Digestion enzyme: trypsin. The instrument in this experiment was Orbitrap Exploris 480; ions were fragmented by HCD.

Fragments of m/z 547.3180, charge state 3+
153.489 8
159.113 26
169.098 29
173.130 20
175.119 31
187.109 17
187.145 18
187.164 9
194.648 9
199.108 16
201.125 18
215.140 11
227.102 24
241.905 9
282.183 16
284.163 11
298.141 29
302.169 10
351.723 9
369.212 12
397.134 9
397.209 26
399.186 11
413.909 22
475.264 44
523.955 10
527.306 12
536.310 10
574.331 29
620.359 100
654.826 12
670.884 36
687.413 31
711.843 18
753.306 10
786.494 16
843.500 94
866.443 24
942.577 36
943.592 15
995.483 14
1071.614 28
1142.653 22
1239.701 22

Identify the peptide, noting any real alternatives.
VSITPAEVGVLVGKDR
Certainty: very strong, 99%

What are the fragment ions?
175.119 (y1 +R); 475.264 (y4 +GKD); 574.331 (y5 +V); 687.413 (y6 +L); 786.494 (y7 +V); 843.500 (y8 +G); 942.577 (y9 +V); 1071.614 (y10 +E); 536.310 (y10++); 1142.653 (y11 +A); 1239.701 (y12 +P); 620.359 (y12++); 670.884 (y13++ +T); 187.109 (b2 +VS); 527.306 (y10-H2O++); 169.098 (b2-H2O); 282.183 (b3-H2O); 159.113 (a2); 173.130 (SI-CO internal); 187.145 (IT-CO internal); 199.108 (TP internal); 201.125 (SI internal); 215.140 (IT internal); 284.163 (SIT-H2O internal); 298.141 (PAE internal); 302.169 (SIT internal); 397.209 (PAEV internal); 399.186 (TPAE internal)

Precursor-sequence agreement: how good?
The theoretical m/z is 547.3174, which gives an error of +1.0 ppm.